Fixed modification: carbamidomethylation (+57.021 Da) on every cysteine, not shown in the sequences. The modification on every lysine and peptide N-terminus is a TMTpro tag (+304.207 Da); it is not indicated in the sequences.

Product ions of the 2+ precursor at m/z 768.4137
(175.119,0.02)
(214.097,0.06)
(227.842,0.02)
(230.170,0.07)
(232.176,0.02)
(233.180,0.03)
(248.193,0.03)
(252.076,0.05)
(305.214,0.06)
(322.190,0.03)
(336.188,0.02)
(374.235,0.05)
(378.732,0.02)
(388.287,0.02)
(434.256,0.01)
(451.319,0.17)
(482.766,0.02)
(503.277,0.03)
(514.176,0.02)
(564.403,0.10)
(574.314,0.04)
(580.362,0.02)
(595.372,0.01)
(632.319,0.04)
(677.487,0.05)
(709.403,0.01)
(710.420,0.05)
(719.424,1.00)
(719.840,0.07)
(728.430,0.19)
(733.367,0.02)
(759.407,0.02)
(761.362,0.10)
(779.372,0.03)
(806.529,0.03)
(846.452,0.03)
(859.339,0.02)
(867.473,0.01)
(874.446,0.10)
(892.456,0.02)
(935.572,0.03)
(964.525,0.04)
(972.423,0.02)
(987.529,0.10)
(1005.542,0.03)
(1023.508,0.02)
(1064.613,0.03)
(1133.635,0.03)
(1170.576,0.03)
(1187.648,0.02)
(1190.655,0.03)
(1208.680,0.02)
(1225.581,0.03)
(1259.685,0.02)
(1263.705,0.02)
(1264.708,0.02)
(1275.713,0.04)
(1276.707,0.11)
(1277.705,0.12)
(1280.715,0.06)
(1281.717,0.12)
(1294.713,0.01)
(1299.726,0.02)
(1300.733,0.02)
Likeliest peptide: ES(ph)EELLK
P(correct): 50%
Other candidates: ES(ph)EEILK (50%)
The I/L forms fit the peaks equally well.
Fragment assignments, taking the likeliest candidate: 305.214 (intact tag) | 434.256 (b1) | 451.319 (y1) | 503.277 (b2-H3PO4) | 564.403 (y2) | 632.319 (b3-H3PO4) | 677.487 (y3) | 719.424 (prec-H3PO4++) | 759.407 (prec-H2O++) | 761.362 (b4-H3PO4) | 806.529 (y4) | 859.339 (b4) | 874.446 (b5-H3PO4) | 935.572 (y5) | 972.423 (b5) | 987.529 (b6-H3PO4)

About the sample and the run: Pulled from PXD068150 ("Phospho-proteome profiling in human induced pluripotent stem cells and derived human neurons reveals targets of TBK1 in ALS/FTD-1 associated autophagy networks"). The analysed material came from Homo sapiens. Experimental condition: method: TMTpro 18-plex, Orbitrap HCD MS2. Proteins were subjected to digestion with trypsin. How were the ions fragmented? By HCD.